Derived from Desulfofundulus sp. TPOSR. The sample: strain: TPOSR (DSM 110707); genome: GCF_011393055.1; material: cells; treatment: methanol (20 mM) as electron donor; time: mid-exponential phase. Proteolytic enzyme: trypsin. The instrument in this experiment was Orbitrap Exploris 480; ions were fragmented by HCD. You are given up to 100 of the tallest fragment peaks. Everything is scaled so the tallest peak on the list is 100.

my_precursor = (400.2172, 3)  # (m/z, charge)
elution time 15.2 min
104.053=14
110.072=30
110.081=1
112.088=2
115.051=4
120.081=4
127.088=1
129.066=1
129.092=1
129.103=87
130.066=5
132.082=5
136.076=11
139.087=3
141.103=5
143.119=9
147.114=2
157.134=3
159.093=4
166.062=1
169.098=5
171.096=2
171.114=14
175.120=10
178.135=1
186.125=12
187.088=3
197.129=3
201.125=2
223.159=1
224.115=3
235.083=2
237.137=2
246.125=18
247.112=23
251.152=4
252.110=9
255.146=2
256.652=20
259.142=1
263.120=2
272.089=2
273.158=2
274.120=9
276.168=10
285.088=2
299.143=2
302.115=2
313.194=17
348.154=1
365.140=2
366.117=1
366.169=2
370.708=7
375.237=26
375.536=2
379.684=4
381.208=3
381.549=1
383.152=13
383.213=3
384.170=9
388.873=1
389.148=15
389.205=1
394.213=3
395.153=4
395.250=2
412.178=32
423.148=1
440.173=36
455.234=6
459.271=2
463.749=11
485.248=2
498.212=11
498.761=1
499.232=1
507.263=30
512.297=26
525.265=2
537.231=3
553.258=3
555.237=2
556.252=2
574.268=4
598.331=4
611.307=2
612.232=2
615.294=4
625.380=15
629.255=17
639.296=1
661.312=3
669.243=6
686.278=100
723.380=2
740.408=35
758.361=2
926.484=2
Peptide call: GKSWDLHVTR
Estimated confidence: 99%
Alternative assignments: none in contention
Chemical formula: C53H83N17O15 | Calculated monoisotopic mass: 1197.6255 Da | Explained intensity: 35% | Bond coverage: 9 of 9 | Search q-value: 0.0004 | Protein: Citramalate synthase (SAMN02745219_01096, A0A1M6E4K7) | Protein positions: 104-113 | Termini: one end was not made by the enzyme
Peak labels:
y1: 175.120
y2: 276.168
y3: 375.237
y4: 512.297
y4^2+: 256.652
y5: 625.380
y5^2+: 313.194
y6: 740.408
y6^2+: 370.708
y7: 926.484
y7^2+: 463.749
y8^2+: 507.263
y9^3+: 381.208
b2: 186.125
b3: 273.158
b5: 574.268
y2-NH3: 259.142
y6-NH3: 723.380
y7-NH3^2+: 455.234
b2-NH3: 169.098
b3-H2O: 255.146
b5-H2O: 556.252
p-H2O^3+: 394.213
SWD internal: 389.148
imm. H: 110.072
imm. R-NH3: 112.088
imm. W: 159.093